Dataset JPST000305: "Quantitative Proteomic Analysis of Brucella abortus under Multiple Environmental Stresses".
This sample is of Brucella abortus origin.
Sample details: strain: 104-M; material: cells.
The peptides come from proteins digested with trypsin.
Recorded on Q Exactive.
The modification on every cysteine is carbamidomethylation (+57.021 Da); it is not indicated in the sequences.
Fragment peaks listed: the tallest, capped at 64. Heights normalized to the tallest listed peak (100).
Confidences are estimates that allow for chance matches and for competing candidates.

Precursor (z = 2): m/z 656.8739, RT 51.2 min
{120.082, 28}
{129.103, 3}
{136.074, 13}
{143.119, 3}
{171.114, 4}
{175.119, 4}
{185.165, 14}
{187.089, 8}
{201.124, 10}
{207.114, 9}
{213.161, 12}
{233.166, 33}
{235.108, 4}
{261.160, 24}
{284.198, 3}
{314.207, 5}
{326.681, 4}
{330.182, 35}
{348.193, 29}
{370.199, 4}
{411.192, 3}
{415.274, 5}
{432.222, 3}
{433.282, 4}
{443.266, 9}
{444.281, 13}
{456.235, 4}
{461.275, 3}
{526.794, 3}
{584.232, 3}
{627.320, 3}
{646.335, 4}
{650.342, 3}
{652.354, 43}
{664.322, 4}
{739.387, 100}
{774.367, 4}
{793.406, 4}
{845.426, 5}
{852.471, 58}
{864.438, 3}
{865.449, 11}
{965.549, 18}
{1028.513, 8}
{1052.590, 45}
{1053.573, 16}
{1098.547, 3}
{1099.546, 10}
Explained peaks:
175.119  y1+
456.235  y4+
652.354  y6+
326.681  y6++
739.387  y7+
370.199  y7++
852.471  y8+
965.549  y9+
1052.590  y10+
526.794  y10++
261.160  b2+
348.193  b3+
461.275  b4+
330.182  b3-H2O+
443.266  b4-H2O+
233.166  a2+
433.282  a4+
201.124  internal SL
207.114  internal FS-CO
235.108  internal FS
314.207  internal SLI
120.082  Imm-F
Peptide matches:
1. LFSLISPVSHGR	very strong
Modified residues: none | Calculated mass: 1311.7299 Da | Bond coverage: 7 of 11 | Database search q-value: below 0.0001 | Species: Brucella abortus | Residues the ladder does not order: L1-F2, P7-V8, S9-G11